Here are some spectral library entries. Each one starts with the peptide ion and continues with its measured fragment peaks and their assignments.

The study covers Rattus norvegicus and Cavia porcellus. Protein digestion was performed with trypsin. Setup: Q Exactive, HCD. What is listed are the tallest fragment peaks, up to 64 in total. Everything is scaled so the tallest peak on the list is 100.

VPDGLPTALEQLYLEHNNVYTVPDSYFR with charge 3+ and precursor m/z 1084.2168
- 226.120, 14
- 227.103, 12
- 243.134, 11 "y3++"
- 245.130, 19
- 252.136, 14 "internal PTA-H2O"
- 254.151, 11
- 260.198, 16
- 270.109, 85 "internal PDG"
- 270.145, 17 "internal PTA"
- 284.162, 13 "a3+"
- 302.173, 11
- 310.141, 13
- 312.157, 38 "b3+"
- 330.168, 28
- 337.188, 17
- 341.183, 12 "a4+"
- 355.199, 62
- 358.214, 18
- 369.178, 36 "b4+"
- 371.193, 11 "internal LEQ"
- 383.192, 46 "internal PDGL"
- 387.190, 31
- 454.268, 75 "a5+"
- 470.225, 47
- 482.264, 13 "b5+"
- 488.237, 21
- 512.277, 13 "internal PTALE"
- 572.285, 97 "y4+"
- 583.312, 31
- 640.333, 17 "internal PTALEQ"
- 753.421, 12
- 767.338, 14 "y6-NH3+"
- 784.366, 100 "y6+"
- 828.496, 21
- 883.434, 25 "y7+"
- 943.621, 11
- 984.485, 34 "y8+"
- 1106.700, 15
- 1135.557, 16
- 1147.547, 60 "y9+"
- 1196.580, 11
- 1219.641, 16
- 1220.644, 16
- 1235.720, 28
- 1246.614, 16 "y10+"
- 1248.625, 15
- 1350.743, 28
- 1360.655, 28 "y11+"
- 1385.686, 16
- 1439.708, 12
- 1440.723, 18
- 1474.706, 27 "y12+"
- 1475.703, 30 "y12+ iso1"
- 1497.817, 42
- 1568.853, 45
- 1609.802, 41
- 1611.775, 46 "y13+"
- 1681.947, 19
- 1682.925, 15
- 1708.885, 11
- 1740.816, 20 "y14+"
- 1839.999, 20
- 1853.892, 15 "y15+"
- 2016.960, 13 "y16+"
Confidence: firm, 99%

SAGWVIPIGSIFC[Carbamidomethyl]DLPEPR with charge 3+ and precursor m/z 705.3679
- 147.113, 6
- 159.077, 6 "b2+"
- 159.092, 35 "immonium W"
- 159.112, 4
- 165.103, 5
- 173.129, 5 "internal SI-CO"
- 175.120, 17 "y1+"
- 183.150, 36 "internal IP-CO"
- 185.166, 6
- 201.124, 7 "internal SI"
- 211.145, 16 "internal IP"
- 212.139, 5
- 216.098, 6 "b3+"
- 216.114, 10 "internal GW-CO"
- 226.119, 5
- 227.103, 6 "internal PE"
- 233.165, 6 "internal IF-CO"
- 240.135, 8 "internal IGS-H2O"
- 244.110, 25 "internal GW"
- 249.124, 6
- 249.638, 5 "y4++"
- 255.146, 23 "y2-NH3+"
- 258.146, 5 "internal IGS"
- 259.109, 7
- 261.161, 4 "internal IF"
- 268.167, 15 "internal PIG"
- 272.173, 100 "y2+"
- 276.065, 9 "internal C[Carbamidomethyl]D"
- 315.142, 5
- 337.188, 21
- 343.178, 10 "internal GWV"
- 355.199, 12 "internal PIGS"
- 367.139, 5
- 374.184, 18 "a4+"
- 384.165, 11 "b4-H2O+"
- 387.202, 5
- 389.149, 5 "internal C[Carbamidomethyl]DL"
- 402.177, 19 "b4+"
- 423.134, 13 "internal FC[Carbamidomethyl]D"
- 440.292, 5
- 450.274, 11
- 473.252, 10 "a5+"
- 481.241, 7 "y4-NH3+"
- 483.236, 14 "b5-H2O+"
- 498.269, 68 "y4+"
- 501.246, 22 "b5+"
- 569.309, 4
- 586.339, 4 "a6+"
- 596.323, 5 "b6-H2O+"
- 611.353, 72 "y5+"
- 614.333, 11 "b6+"
- 726.380, 27 "y6+"
- 763.476, 6
- 790.489, 5
- 882.372, 5
- 886.411, 34 "y7+"
- 890.414, 8
- 946.576, 5
- 1033.481, 44 "y8+"
- 1043.635, 7
- 1146.563, 6 "y9+"
- 1233.599, 5 "y10+"
- 1290.619, 28 "y11+"
- 1403.709, 5 "y12+"
Confidence: firm, 99%

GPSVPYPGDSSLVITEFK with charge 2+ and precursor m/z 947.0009
- 136.076, 29 "immonium Y"
- 147.113, 23 "y1+"
- 155.082, 47 "b2+"
- 167.082, 11
- 169.134, 10
- 175.119, 26
- 185.093, 9
- 185.165, 10
- 197.093, 13
- 197.129, 19
- 199.181, 15
- 201.124, 12
- 202.083, 12
- 213.161, 10
- 224.084, 9
- 224.104, 100 "b3-H2O+"
- 226.119, 19
- 227.176, 9
- 233.129, 53
- 242.114, 66 "b3+"
- 242.151, 11
- 258.145, 12
- 261.124, 21
- 270.109, 34 "internal PGD"
- 276.157, 9
- 278.152, 12
- 294.182, 23 "y2+"
- 295.178, 51
- 310.178, 9
- 313.188, 36
- 315.167, 14
- 323.172, 25 "b4-H2O+"
- 357.141, 21 "internal PGDS"
- 387.227, 10 "internal SSLV"
- 472.278, 40
- 520.314, 15
- 521.242, 11
- 524.272, 31 "y4+"
- 529.261, 16
- 530.227, 10 "internal PYPGD"
- 539.245, 15
- 543.319, 12
- 557.258, 24 "internal PGDSSL"
- 573.298, 9
- 628.334, 12
- 637.355, 23 "y5+"
- 638.316, 13
- 646.846, 15 "y12++"
- 647.343, 18 "y12++ iso1"
- 656.329, 42
- 736.421, 15 "y6+"
- 769.411, 17
- 786.390, 10
- 817.372, 10
- 845.414, 9
- 852.450, 10
- 857.428, 9
- 916.446, 17
- 1023.573, 20 "y9+"
- 1024.591, 10
- 1029.519, 10
- 1195.622, 12 "y11+"
- 1292.676, 51 "y12+"
- 1552.805, 17 "y14+"
Confidence: firm, 99%